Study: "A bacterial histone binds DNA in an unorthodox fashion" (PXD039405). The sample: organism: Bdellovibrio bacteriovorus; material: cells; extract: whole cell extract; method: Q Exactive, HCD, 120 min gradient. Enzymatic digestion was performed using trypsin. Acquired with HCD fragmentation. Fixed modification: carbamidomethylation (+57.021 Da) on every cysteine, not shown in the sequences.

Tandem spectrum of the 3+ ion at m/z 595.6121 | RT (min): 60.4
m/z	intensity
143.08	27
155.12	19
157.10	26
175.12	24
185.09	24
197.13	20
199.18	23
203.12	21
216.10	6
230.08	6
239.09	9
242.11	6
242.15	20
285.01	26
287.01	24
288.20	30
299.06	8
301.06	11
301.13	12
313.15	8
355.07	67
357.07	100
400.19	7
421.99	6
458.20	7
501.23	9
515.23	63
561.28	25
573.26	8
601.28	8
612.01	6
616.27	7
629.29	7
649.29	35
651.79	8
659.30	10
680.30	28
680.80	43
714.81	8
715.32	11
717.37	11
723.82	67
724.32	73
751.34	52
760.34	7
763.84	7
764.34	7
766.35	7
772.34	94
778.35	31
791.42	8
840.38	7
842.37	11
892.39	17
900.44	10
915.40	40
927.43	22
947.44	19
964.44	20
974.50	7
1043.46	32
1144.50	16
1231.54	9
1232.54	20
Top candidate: no peptide assigned